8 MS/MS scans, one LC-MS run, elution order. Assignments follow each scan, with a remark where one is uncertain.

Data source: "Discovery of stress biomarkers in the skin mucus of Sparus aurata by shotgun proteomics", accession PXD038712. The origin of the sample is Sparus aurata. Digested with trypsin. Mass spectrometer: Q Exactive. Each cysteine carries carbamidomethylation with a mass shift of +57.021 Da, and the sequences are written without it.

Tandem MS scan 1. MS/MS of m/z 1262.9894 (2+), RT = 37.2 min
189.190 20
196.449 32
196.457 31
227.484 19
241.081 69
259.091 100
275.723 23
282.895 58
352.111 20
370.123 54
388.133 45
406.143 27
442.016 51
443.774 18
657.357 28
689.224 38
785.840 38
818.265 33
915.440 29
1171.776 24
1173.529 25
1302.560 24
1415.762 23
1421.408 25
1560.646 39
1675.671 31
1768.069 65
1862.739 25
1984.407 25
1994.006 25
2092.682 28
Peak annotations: y3 +EEE (406.143); b6 (657.357); b8 +EE (915.440); b10 +EE (1173.529); b11 +E (1302.560); b13 +EE (1560.646); b14 +D (1675.671); y2-H2O (259.091); y3-H2O (388.133)
Candidate peptides:
1. AISQKEEEEEEEEDGEEEEEE (90%)
Formula: C99H149N23O54
Bond coverage: 7 of 20
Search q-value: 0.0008

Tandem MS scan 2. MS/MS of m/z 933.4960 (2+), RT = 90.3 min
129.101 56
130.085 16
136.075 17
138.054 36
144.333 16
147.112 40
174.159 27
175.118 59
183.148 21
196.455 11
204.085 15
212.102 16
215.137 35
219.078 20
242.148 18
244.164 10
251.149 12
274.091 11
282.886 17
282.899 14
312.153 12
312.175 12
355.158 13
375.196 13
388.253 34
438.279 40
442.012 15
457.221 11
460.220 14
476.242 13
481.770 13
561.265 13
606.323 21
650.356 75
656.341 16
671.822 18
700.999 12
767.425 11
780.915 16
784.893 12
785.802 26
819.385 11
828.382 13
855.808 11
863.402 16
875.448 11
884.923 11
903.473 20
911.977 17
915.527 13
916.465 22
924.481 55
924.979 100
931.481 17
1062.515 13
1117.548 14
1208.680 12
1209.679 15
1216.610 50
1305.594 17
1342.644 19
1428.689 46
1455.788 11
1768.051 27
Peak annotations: y1 +R (175.118); y9 (1117.548); y10 +V (1216.610); y12 +PD (1428.689); b4 (438.279); b6 +PD (650.356); b9^2 +VVN (481.770); b11 +FV (1208.680); b14^2 +HTN (780.915); precursor-H2O^2 (924.481); precursor-NH3^2 (924.979); int(PDV) (312.153); b11 iso1 (1209.679)
Candidate peptides:
1. APIRPDVVNFVHTNMR (90%)
Formula: C82H132N26O22S
Bond coverage: 7 of 15
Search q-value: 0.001

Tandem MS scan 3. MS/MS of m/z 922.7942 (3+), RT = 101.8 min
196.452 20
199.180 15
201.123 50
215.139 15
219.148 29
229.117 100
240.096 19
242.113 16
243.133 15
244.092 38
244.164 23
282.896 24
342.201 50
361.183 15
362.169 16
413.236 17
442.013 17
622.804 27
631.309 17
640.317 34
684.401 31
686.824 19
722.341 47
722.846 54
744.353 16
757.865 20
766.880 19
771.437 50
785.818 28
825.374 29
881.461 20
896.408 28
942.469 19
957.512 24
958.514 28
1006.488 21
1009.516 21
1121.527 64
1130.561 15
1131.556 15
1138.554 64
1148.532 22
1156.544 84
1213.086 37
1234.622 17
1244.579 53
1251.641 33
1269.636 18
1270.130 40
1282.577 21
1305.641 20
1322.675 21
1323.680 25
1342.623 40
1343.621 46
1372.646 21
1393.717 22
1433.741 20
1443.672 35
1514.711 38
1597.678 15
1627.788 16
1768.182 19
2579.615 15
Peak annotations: y3 +GER (361.183); y7 (825.374); y8 +A (896.408); y12 (1342.623); y13 +T (1443.672); y13^2 (722.341); y17^2 (942.469); y18^2 +Q (1006.488); y21^2 +AND (1156.544); y22^2 +I (1213.086); y23^2 +I (1269.636); b2 +VE (229.117); b3 +I (342.201); b12 (1323.680); b21-NH3^2 (1130.561); a2 (201.123); y13^2 iso1 (722.846); y23^2 iso1 (1270.130); y12 iso1 (1343.621)
Candidate peptides:
1. VEIIANDQGNRITPSYVAFTSEGER (90%)
Formula: C119H188N34O42
Bond coverage: 10 of 24
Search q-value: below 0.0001
Further peaks fit a co-eluting peptide: RLIETASWGDDQAAIEQQLNNHQK, 3+, precursor 922.46. Ions: y5 (640.317); b6 (684.401); b7 (771.437); y7 (881.461); b8 (957.512); y8 (1009.516); y9 (1138.554); b11 (1244.579); y10 (1251.641); y11 (1322.675); b12 (1372.646); y12 (1393.717); b14 (1514.711)

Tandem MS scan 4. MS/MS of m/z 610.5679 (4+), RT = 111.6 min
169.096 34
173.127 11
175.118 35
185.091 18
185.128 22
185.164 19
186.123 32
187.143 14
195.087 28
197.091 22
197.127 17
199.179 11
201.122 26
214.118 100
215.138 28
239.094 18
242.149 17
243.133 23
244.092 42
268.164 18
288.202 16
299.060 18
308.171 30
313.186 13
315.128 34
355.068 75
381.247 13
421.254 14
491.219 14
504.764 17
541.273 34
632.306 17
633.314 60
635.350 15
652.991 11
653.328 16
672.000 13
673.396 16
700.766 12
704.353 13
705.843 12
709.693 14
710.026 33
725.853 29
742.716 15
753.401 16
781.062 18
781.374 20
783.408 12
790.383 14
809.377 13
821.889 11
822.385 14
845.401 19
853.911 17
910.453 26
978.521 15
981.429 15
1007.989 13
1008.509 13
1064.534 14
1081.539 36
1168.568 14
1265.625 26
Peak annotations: y9 (1081.539); y9^2 (541.273); y10 +S (1168.568); y11 +P (1265.625); y11^2 (633.314); y14^2 +GGA (725.853); y16^2 +QQ (853.911); y17^2 +L (910.453); y18^3 +H (652.991); y19^3 +G (672.000); y20^3 +L (709.693); y21^3 +V (742.716); b2 +VN (214.118); b3 +V (313.186); y15-NH3^2 (781.374); y16-NH3^2 (845.401); b2-NH3 (197.091); a2 (186.123); int(LGH) (308.171); int(LGHL) (421.254); y18^3 iso1 (653.328); y20^3 iso1 (710.026)
Candidate peptides:
1. VNVLGHLQQGGAPSPFDRNFGTK (90%)
Formula: C108H167N33O32
Bond coverage: 10 of 22
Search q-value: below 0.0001

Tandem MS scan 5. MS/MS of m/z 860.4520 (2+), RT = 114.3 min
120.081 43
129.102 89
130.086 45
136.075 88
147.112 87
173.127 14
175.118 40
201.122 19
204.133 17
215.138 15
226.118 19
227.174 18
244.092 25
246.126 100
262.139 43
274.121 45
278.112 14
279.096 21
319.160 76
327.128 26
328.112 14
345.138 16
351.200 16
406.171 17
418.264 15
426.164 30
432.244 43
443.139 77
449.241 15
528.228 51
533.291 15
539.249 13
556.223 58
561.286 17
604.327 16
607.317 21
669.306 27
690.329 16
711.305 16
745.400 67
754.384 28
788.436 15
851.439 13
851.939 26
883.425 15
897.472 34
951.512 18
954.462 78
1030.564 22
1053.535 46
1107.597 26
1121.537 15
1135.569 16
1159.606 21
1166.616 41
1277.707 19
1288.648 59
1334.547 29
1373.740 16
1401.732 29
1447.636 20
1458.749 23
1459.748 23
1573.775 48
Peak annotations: y1 +K (147.112); y2 +D (262.139); y3 +G (319.160); y4 +L (432.244); y5 +E (561.286); y6 +E (690.329); b2 +YN (278.112); b3 +Q (406.171); b6 +LLR (788.436); b8 +IE (1030.564); b9 +E (1159.606); b10 +E (1288.648); b11 +L (1401.732); b12 +G (1458.749); b13 +D (1573.775); y1-H2O (129.102); y1-NH3 (130.086); a11 (1373.740); precursor-H2O^2 (851.439); precursor-NH3^2 (851.939); imm(Y) (136.075); b12 iso1 (1459.748)
Candidate peptides:
1. YNQLLRIEEELGDK (99%)
Formula: C75H122N20O26
Bond coverage: 9 of 13
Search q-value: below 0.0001

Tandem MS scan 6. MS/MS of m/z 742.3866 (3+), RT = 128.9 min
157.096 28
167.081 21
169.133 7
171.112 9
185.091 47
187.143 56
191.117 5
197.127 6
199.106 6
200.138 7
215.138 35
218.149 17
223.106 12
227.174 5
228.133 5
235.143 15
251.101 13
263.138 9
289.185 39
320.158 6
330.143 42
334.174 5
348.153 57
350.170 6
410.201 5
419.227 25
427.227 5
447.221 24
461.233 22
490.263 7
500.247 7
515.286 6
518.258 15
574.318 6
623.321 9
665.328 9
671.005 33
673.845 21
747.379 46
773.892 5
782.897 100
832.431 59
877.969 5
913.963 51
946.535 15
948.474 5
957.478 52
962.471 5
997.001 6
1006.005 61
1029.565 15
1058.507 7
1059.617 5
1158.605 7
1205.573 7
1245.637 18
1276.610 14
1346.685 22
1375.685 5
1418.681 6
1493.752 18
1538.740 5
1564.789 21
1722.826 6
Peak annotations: y2 +AK (218.149); y3 +A (289.185); y5 +GD (461.233); y6 +I (574.318); y10 (1029.565); y10^2 (515.286); y11 +E (1158.605); y12 +S (1245.637); y12^2 (623.321); y13 +T (1346.685); y13^2 (673.845); y14 +F (1493.752); y14^2 (747.379); y15 +A (1564.789); y15^2 (782.897); y16^2 +V (832.431); y17^2 +Y (913.963); y18^2 +S (957.478); y19^2 +P (1006.005); y19^3 (671.005); b2 +IT (215.138); b14 (1538.740); y2-H2O (200.138); y13-NH3^2 (665.328); y15-H2O^2 (773.892); y18-H2O^2 (948.474); y19-H2O^2 (997.001); b2-H2O (197.127); a2 (187.143); int(PS-CO) (157.096); int(PS-H2O) (167.081); int(VA) (171.112); int(PS) (185.091); int(TP) (199.106); int(SY-CO) (223.106); int(LI) (227.174); int(YV-CO) (235.143); int(SY) (251.101); int(YV) (263.138); int(AFT) (320.158); int(PSY-H2O) (330.143); int(YVA) (334.174); int(PSY) (348.153); int(SYV) (350.170); int(VAFT) (419.227); int(PSYV) (447.221); int(PSYVA) (518.258)
Candidate peptides:
1. ITPSYVAFTSEGERLIGDAAK (99%)
Formula: C99H157N25O33
Bond coverage: 15 of 20
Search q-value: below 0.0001

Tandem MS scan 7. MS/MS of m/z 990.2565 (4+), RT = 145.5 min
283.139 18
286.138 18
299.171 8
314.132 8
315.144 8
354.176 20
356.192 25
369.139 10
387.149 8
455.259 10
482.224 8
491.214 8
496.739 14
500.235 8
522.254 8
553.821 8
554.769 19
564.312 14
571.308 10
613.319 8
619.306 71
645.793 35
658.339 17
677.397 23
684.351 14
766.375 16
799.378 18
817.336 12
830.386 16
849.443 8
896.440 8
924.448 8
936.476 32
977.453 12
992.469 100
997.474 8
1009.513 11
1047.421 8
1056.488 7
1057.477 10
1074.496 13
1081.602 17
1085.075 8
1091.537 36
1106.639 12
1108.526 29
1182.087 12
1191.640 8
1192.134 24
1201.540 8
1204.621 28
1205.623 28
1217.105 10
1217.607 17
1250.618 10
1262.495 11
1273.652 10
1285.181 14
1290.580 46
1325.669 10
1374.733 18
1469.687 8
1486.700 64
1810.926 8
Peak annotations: y8 (924.448); y10 +PS (1108.526); y10^2 (554.769); y23^2 (1217.105); y24^2 +L (1273.652); y24^3 (849.443); b9 (1074.496); b6-NH3 (684.351); b9-H2O (1056.488); b9-NH3 (1057.477); y23^2 iso1 (1217.607)
Candidate peptides:
1. QLTVQMMQNPQILAALQERLDGLNGSPSGYMESLPK (60%)

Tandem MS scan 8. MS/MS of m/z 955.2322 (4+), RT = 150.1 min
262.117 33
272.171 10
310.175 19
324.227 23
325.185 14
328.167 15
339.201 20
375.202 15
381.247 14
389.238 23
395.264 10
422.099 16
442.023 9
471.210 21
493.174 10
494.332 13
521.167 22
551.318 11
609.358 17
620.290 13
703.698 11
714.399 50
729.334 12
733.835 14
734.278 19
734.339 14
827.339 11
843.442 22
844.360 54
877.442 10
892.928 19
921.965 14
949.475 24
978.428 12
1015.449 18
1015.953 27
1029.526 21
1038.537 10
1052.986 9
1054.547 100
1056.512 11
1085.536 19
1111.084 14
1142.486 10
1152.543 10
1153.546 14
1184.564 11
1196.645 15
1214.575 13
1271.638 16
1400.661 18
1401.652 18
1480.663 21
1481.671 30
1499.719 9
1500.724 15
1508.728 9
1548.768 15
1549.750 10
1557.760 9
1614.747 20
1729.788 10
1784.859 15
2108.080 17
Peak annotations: y2 +YK (310.175); y4 +LQ (551.318); y6 +YY (877.442); y8 +HA (1085.536); y9 +E (1214.575); y10 +W (1400.661); y11 +V (1499.719); y12 +D (1614.747); y14 +GI (1784.859); y14^2 (892.928); y15^2 +L (949.475); y17 +PL (2108.080); y17^2 (1054.547); y18^2 +I (1111.084); b7 (729.334); b8 +D (844.360); b8-NH3 (827.339); int(LIP) (324.227); int(PLQ) (339.201); int(GLIP) (381.247); int(PLLGI) (494.332); int(PLLGID) (609.358); y11 iso1 (1500.724)
Candidate peptides:
1. IAACANQDPLQGSTGLIPLLGIDVWEHAYYLQYK (90%)
Formula: C175H265N43O51S
Bond coverage: 14 of 33
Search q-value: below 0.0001